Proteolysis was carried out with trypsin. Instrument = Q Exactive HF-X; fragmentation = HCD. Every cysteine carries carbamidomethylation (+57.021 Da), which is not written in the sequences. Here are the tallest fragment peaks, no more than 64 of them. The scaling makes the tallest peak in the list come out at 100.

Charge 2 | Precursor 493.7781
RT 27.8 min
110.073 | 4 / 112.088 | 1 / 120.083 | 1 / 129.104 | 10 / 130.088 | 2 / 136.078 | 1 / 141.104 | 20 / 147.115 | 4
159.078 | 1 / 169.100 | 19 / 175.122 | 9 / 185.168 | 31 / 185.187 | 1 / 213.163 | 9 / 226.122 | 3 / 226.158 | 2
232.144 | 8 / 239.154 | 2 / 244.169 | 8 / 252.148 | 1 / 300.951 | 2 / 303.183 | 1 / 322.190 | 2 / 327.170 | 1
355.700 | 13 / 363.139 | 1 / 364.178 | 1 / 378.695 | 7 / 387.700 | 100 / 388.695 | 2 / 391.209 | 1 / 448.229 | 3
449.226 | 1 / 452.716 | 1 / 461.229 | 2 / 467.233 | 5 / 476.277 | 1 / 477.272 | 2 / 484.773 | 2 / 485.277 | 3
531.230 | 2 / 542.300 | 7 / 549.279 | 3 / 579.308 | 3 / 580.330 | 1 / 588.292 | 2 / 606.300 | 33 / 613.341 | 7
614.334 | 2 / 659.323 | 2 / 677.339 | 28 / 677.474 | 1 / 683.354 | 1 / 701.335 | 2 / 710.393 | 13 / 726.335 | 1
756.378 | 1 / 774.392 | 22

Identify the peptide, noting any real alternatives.
LVPAGTGM[Oxidation]PK
Assignment confidence: 0.99
Other contenders: none

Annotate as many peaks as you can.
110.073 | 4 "none" / 112.088 | 1 "none" / 120.083 | 1 "none" / 129.104 | 10 "y1-H2O" / 130.088 | 2 "y1-NH3" / 136.078 | 1 "none" / 141.104 | 20 "internal PA-CO" / 147.115 | 4 "y1"
159.078 | 1 "internal GT" / 169.100 | 19 "internal PA" / 175.122 | 9 "none" / 185.168 | 31 "a2" / 185.187 | 1 "none" / 213.163 | 9 "b2" / 226.122 | 3 "internal PAG" / 226.158 | 2 "y2-H2O"
232.144 | 8 "none" / 239.154 | 2 "none" / 244.169 | 8 "y2" / 252.148 | 1 "none" / 300.951 | 2 "none" / 303.183 | 1 "none" / 322.190 | 2 "none" / 327.170 | 1 "internal PAGT"
355.700 | 13 "y8-CH4SO++" / 363.139 | 1 "internal GTGM[Oxidation]" / 364.178 | 1 "none" / 378.695 | 7 "y8-H2O++" / 387.700 | 100 "y8++" / 388.695 | 2 "none" / 391.209 | 1 "y3" / 448.229 | 3 "y4"
449.226 | 1 "none" / 452.716 | 1 "none" / 461.229 | 2 "none" / 467.233 | 5 "none" / 476.277 | 1 "none" / 477.272 | 2 "none" / 484.773 | 2 "prec-H2O++" / 485.277 | 3 "y5-CH4SO"
531.230 | 2 "internal PAGTGM[Oxidation]" / 542.300 | 7 "y6-CH4SO" / 549.279 | 3 "y5" / 579.308 | 3 "none" / 580.330 | 1 "none" / 588.292 | 2 "y6-H2O" / 606.300 | 33 "y6" / 613.341 | 7 "y7-CH4SO"
614.334 | 2 "none" / 659.323 | 2 "y7-H2O" / 677.339 | 28 "y7" / 677.474 | 1 "none" / 683.354 | 1 "none" / 701.335 | 2 "none" / 710.393 | 13 "y8-CH4SO" / 726.335 | 1 "none"
756.378 | 1 "y8-H2O" / 774.392 | 22 "y8"

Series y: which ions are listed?
y1, y2, y3, y4, y5, y6, y7 and y8.